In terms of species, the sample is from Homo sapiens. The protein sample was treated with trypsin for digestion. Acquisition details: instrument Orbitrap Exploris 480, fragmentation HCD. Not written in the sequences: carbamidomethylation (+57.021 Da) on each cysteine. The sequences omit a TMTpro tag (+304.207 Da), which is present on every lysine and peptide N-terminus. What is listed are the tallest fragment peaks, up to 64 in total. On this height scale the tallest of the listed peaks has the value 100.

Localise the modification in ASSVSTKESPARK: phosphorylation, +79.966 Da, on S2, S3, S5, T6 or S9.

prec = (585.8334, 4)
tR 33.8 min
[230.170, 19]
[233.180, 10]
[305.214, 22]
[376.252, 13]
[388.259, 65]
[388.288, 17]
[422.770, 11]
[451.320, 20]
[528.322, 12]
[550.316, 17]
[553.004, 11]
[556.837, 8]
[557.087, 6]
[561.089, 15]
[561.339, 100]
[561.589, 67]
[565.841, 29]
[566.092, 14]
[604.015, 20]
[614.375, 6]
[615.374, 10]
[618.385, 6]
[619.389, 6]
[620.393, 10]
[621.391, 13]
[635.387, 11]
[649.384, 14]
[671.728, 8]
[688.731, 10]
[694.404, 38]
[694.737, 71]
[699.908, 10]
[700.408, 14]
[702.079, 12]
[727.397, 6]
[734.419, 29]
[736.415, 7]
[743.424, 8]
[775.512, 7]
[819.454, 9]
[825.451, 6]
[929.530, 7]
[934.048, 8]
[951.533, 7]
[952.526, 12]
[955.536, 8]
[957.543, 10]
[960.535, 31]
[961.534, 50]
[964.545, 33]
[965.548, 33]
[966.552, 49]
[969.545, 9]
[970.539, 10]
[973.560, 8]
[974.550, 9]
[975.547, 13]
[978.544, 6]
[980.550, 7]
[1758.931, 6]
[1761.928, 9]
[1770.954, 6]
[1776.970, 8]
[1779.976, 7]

Fits S9, not T6: b7^2 at 635.387 and b8^2 at 699.908. b7^2 at 635.387, b8^2 at 699.908 and b5 at 736.415 will fit S9 but will not fit S5. Putting the modification on S9 matches b3 at 550.316, b7^2 at 635.387 and b4 at 649.384; putting it on S3 does not. ASSVSTKES(+79.97)PARK, modified at S9.

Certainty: secure, 99%
Ions assigned: 305.214 is intact tag | 376.252 is b1 | 388.259 is y4^2 | 422.770 is y5-H3PO4^2 | 451.320 is y1 | 550.316 is b3 | 561.339 is p-H3PO4^4 | 561.589 is p-H3PO4^4 iso1 | 621.391 is a4 | 635.387 is b7^2 | 649.384 is b4 | 699.908 is b8^2 | 700.408 is b8^2 iso1 | 734.419 is b9-H3PO4^2 | 736.415 is b5 | 743.424 is y7-H2O^2 | 775.512 is y4 | 819.454 is b6-H2O | 934.048 is y12-H3PO4^2